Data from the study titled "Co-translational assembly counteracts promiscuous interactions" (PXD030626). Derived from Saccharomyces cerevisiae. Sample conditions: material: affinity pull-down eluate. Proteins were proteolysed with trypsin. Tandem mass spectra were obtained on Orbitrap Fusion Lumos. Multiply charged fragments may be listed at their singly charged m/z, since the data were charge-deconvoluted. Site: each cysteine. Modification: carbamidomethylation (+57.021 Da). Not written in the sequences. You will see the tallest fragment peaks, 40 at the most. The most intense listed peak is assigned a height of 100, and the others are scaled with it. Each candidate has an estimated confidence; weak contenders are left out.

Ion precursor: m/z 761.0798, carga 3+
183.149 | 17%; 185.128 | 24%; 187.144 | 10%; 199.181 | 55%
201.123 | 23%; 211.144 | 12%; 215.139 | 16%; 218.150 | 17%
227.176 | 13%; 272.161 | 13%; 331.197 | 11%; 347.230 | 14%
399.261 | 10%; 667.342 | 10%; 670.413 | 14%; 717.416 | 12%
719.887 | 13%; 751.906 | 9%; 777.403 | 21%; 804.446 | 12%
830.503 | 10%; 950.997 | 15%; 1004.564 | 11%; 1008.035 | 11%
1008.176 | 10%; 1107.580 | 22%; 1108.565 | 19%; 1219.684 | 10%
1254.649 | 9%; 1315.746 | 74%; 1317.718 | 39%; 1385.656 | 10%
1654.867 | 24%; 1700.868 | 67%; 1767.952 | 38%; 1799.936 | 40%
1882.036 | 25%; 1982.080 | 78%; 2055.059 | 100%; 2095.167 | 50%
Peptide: LIGPTVFDALDHANFPELLAK (highly likely, 90%)
Modifications: none
Monoisotopic mass: 2280.2154 Da
Precursor mass error: +0.9 ppm
Bond coverage: 9 of 20
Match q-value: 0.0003
Labelled peaks:
183.149 | 17% = unknown; 185.128 | 24% = unknown; 187.144 | 10% = unknown; 199.181 | 55% = a2
201.123 | 23% = y2-NH3; 211.144 | 12% = unknown; 215.139 | 16% = unknown; 218.150 | 17% = y2
227.176 | 13% = b2; 272.161 | 13% = unknown; 331.197 | 11% = unknown; 347.230 | 14% = unknown
399.261 | 10% = unknown; 667.342 | 10% = unknown; 670.413 | 14% = y6; 717.416 | 12% = unknown
719.887 | 13% = y13++; 751.906 | 9% = unknown; 777.403 | 21% = y14++; 804.446 | 12% = unknown
830.503 | 10% = unknown; 950.997 | 15% = y17++; 1004.564 | 11% = unknown; 1008.035 | 11% = unknown
1008.176 | 10% = unknown; 1107.580 | 22% = unknown; 1108.565 | 19% = unknown; 1219.684 | 10% = unknown
1254.649 | 9% = y11; 1315.746 | 74% = unknown; 1317.718 | 39% = unknown; 1385.656 | 10% = unknown
1654.867 | 24% = unknown; 1700.868 | 67% = y15; 1767.952 | 38% = unknown; 1799.936 | 40% = y16
1882.036 | 25% = unknown; 1982.080 | 78% = unknown; 2055.059 | 100% = y19; 2095.167 | 50% = unknown